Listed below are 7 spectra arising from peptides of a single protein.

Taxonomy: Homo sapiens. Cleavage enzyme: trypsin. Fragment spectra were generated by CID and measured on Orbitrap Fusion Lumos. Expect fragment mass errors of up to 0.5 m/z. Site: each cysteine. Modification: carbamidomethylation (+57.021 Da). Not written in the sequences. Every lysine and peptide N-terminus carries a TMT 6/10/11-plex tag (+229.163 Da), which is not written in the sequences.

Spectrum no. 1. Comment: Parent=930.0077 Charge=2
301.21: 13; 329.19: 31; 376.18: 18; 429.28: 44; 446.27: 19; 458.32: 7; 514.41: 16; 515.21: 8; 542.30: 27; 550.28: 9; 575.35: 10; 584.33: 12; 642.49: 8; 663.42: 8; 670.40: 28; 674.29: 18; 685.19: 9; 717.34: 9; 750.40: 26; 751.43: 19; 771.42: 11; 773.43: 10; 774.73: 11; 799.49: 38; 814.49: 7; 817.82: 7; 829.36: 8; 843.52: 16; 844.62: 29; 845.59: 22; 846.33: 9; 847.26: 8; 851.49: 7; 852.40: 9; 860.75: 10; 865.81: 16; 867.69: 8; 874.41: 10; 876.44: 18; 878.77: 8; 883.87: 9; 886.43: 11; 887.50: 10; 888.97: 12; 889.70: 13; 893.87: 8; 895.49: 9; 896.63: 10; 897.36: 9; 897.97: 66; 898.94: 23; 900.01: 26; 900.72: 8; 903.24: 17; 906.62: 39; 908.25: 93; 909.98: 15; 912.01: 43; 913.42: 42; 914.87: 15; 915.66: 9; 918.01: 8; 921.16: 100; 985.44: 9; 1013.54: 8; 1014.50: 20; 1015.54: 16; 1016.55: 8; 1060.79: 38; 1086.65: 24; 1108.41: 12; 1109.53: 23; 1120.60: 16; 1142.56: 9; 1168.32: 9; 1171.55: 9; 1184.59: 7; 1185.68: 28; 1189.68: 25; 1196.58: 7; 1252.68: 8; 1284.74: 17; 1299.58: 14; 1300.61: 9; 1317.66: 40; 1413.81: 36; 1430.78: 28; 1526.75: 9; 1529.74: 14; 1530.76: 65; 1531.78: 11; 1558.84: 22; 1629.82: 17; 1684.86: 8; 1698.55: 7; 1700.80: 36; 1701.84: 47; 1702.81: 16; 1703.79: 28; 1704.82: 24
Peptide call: AQIQEEGTVVELTGR (0.99)
Peaks accounted for: y4 (446.27); y5 (575.35); y6 (674.29); y7 (773.43); y8 (874.41); y10 (1060.79); y11 (1189.68); y12 (1317.66); y13 (1430.78); y14 (1558.84); b1 (301.21); b2 (429.28); b3 (542.30); b4 (670.40); b5 (799.49); b7 (985.44); b8 (1086.65); b9 (1185.68); b10 (1284.74); b11 (1413.81); b12 (1526.75); b14 (1684.86); a3 (514.41); a4 (642.49); a6 (900.72); precursor-H2O^2 (921.16)

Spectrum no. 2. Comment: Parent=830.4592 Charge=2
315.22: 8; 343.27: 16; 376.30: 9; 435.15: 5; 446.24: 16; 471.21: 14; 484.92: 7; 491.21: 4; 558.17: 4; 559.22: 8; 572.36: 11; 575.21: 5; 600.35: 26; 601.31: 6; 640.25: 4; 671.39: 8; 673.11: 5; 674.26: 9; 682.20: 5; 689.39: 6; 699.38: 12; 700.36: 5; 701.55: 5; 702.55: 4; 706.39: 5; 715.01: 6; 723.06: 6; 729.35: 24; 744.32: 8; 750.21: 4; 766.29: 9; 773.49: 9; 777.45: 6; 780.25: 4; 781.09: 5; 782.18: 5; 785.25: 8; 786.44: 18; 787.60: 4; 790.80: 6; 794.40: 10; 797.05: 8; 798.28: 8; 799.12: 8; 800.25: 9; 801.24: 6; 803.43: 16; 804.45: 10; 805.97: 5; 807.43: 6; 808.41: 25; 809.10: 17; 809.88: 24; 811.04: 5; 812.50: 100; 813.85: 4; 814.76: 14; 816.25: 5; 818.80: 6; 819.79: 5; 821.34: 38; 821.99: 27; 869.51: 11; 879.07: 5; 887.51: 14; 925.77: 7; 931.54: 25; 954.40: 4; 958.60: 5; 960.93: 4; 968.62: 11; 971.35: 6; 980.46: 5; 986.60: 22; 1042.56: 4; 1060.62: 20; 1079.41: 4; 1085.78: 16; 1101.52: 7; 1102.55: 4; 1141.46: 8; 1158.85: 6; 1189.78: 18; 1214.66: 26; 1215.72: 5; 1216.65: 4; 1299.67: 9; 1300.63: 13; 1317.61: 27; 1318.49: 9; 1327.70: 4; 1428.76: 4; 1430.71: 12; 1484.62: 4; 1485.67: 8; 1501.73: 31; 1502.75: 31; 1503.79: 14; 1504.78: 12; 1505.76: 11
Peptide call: IQEEGTVVELTGR (0.99)
Peaks accounted for: y4 (446.24); y5 (575.21); y6 (674.26); y7 (773.49); y9 (931.54); y10 (1060.62); y12 (1317.61); b1 (343.27); b2 (471.21); b3 (600.35); b4 (729.35); b5 (786.44); b6 (887.51); b7 (986.60); b9 (1214.66); b10 (1327.70); b11 (1428.76); b12 (1485.67); y10-H2O (1042.56); y12-H2O (1299.67); y12-NH3 (1300.63); b6-H2O (869.51); b7-H2O (968.62); a3 (572.36); a7 (958.60); precursor-H2O^2 (821.34); b3 13C (601.31); b5 13C (787.60); b9 13C (1215.72); y12 13C (1318.49)

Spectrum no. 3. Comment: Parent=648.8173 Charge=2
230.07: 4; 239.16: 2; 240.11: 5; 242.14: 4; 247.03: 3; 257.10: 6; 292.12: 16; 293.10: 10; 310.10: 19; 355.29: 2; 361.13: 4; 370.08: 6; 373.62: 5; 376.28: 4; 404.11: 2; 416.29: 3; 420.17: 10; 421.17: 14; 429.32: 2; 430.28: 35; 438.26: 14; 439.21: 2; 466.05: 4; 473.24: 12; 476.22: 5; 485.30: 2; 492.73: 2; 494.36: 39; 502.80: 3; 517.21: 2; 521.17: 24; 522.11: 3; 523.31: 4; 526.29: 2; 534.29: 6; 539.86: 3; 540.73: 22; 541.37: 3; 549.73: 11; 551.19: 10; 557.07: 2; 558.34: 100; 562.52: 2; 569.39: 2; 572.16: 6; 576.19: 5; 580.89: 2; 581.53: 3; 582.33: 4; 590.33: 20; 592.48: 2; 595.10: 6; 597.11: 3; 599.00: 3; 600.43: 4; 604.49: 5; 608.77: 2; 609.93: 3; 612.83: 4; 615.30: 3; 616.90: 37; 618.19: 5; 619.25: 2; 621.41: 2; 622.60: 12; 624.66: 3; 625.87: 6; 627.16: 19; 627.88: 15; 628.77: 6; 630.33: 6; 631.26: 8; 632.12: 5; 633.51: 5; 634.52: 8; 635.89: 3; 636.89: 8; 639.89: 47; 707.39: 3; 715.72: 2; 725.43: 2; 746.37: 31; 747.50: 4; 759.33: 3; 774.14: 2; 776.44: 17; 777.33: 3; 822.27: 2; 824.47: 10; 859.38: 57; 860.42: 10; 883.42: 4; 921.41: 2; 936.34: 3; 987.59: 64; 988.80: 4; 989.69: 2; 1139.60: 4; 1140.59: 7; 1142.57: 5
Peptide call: MCPQLQQY (0.99)
Peaks accounted for: y2 (310.10); y3 (438.26); y4 (551.19); y6 (776.44); y7 (936.34); b1 (361.13); b2 (521.17); b3 (618.19); b4 (746.37); b5 (859.38); b6 (987.59); y2-H2O (292.12); y3-H2O (420.17); y3-NH3 (421.17); y4-NH3 (534.29); y6-NH3 (759.33); a3 (590.33); precursor-H2O^2 (639.89); y3 13C (439.21); b2 13C (522.11); b3 13C (619.25); b4 13C (747.50); y6 13C (777.33); b5 13C (860.42)

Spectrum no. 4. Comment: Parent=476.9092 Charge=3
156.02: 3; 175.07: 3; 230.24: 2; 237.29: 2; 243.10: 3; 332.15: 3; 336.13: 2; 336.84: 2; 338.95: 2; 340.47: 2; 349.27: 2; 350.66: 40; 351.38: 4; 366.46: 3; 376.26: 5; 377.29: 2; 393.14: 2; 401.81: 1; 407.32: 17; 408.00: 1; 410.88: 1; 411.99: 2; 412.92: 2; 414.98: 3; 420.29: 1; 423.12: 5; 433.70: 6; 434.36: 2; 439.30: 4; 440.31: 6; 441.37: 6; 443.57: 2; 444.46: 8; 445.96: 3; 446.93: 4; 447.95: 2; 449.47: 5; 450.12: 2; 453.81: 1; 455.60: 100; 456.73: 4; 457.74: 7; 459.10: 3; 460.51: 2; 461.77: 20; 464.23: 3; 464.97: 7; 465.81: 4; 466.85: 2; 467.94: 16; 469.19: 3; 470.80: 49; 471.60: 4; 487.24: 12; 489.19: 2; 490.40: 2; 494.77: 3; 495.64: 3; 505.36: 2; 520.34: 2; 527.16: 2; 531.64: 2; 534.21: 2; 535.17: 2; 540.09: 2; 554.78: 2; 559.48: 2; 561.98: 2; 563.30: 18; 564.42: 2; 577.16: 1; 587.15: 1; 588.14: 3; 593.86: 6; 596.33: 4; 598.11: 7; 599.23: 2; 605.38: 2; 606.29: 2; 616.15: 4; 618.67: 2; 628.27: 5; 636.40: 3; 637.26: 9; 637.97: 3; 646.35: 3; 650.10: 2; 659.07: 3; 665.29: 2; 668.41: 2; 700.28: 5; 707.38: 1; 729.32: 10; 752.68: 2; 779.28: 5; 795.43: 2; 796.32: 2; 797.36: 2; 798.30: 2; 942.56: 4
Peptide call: SFVHLEPM(ox)SH (0.99)
Peaks accounted for: y1 (156.02); y2 (243.10); y4 (487.24); y5 (616.15); y6 (729.32); y7^2 (433.70); b2 (464.23); b3 (563.30); b4 (700.28); b4^2 (350.66); b5^2 (407.32); b6 (942.56); b9^2 (637.26); precursor-H2O^3 (470.80); b3 13C (564.42)

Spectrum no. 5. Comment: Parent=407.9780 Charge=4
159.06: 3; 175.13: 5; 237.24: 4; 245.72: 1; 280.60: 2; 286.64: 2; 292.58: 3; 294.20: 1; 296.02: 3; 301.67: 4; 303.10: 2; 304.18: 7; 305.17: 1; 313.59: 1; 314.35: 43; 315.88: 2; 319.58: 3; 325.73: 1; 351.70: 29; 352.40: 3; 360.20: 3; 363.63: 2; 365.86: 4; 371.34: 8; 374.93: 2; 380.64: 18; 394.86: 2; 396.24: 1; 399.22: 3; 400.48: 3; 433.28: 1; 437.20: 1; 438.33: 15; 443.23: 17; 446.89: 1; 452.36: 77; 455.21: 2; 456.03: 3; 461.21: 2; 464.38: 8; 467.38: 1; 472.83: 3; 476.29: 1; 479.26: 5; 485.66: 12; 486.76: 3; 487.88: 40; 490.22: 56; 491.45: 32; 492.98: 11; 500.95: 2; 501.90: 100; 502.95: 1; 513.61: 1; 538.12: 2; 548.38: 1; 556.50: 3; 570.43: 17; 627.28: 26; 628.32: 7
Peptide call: KDNSVHWER (0.99)
Peaks accounted for: y1 (175.13); y2 (304.18); y3 (490.22); y4 (627.28); y4^2 (314.35); y7^2 (464.38); b2^2 (351.70); b4^2 (452.36); b5^2 (501.90); b6^2 (570.43); b6^3 (380.64); b8^3 (485.66); b4-H2O^2 (443.23); b5-H2O^2 (492.98); W immonium (159.06); y4 13C (628.32)

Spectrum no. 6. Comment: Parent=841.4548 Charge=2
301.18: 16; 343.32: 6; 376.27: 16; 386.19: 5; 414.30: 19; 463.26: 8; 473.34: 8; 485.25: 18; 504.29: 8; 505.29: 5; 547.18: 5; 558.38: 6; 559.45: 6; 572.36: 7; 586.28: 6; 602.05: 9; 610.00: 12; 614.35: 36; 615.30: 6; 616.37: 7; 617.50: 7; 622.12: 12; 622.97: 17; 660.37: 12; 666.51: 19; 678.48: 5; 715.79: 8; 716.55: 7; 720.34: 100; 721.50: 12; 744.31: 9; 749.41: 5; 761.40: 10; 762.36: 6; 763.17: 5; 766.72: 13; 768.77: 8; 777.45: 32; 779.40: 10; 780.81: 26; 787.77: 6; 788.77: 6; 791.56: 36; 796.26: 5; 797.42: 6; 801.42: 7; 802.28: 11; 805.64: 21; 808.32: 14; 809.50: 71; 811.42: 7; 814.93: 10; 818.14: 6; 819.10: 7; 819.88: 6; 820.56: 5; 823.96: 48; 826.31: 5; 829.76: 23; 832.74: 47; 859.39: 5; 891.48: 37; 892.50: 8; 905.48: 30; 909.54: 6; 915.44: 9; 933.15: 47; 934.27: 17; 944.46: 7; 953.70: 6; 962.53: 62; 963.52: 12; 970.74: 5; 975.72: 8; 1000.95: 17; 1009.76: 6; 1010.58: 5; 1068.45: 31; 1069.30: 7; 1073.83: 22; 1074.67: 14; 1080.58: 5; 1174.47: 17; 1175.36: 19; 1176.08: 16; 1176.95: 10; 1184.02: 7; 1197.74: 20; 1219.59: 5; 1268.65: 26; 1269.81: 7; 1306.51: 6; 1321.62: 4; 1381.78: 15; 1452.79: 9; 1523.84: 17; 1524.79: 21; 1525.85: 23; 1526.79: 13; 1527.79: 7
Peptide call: AIAEYNAPCSK (0.99)
Peaks accounted for: y1 (376.27); y2 (463.26); y4 (720.34); y5 (791.56); y6 (905.48); y7 (1068.45); y8 (1197.74); y9 (1268.65); y10 (1381.78); b1 (301.18); b2 (414.30); b3 (485.25); b4 (614.35); b5 (777.45); b6 (891.48); b7 (962.53); b9 (1219.59); b10 (1306.51); b7-H2O (944.46); a5 (749.41); precursor-H2O^2 (832.74); b4 13C (615.30); y4 13C (721.50); b6 13C (892.50); b7 13C (963.52); y7 13C (1069.30); y9 13C (1269.81)

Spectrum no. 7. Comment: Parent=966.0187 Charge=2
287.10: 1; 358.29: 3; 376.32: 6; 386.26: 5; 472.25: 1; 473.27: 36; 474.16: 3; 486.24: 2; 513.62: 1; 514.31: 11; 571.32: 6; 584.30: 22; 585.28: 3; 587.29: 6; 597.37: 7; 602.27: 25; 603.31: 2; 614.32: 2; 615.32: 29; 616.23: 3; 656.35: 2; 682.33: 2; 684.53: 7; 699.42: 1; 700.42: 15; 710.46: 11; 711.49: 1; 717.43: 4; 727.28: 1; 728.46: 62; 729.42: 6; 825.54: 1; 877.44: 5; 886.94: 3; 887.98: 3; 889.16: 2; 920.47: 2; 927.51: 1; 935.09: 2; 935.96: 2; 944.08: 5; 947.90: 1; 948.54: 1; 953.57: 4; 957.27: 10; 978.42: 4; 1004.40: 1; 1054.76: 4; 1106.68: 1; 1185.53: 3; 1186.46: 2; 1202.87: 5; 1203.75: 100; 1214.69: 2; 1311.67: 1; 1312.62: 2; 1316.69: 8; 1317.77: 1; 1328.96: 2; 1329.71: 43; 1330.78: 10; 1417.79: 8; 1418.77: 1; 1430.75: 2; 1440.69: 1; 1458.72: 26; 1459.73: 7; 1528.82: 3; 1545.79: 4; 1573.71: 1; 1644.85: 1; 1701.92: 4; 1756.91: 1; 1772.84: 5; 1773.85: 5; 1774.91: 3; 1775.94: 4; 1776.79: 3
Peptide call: GVQTLPQTCDEPK (0.99)
Peaks accounted for: y1 (376.32); y2 (473.27); y4 (717.43); y5 (877.44); y6 (978.42); y8 (1203.75); y9 (1316.69); y10 (1417.79); y11 (1545.79); b2 (386.26); b3 (514.31); b4 (615.32); b5 (728.46); b6 (825.54); b7 (953.57); b8 (1054.76); b9 (1214.69); b10 (1329.71); b11 (1458.72); y3-H2O (584.30); y8-H2O (1185.53); y11-NH3 (1528.82); b4-H2O (597.37); b5-H2O (710.46); b10-H2O (1311.67); b10-NH3 (1312.62); b11-H2O (1440.69); a3 (486.24); a4 (587.29); y3 or y8^2 (602.27); a5 or y4-NH3 (700.42); precursor-H2O^2 (957.27); y2 13C (474.16); b4 13C (616.23); b5 13C (729.42); y8-H2O 13C (1186.46); y9 13C (1317.77); b10 13C (1330.78); y10 13C (1418.77); b11 13C (1459.73)

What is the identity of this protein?
Alpha-2-macroglobulin (A2M, P01023).

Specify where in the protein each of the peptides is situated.
AQIQEEGTVVELTGR (324-338), IQEEGTVVELTGR (326-338), SFVHLEPMSH (457-466), MCPQLQQY (688-695), KDNSVHWER (1177-1185), GVQTLPQTCDEPK (1344-1356), AIAEYNAPCSK (1459-1469).

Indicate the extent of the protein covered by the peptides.
Coverage = 66/1474 residues = 4%.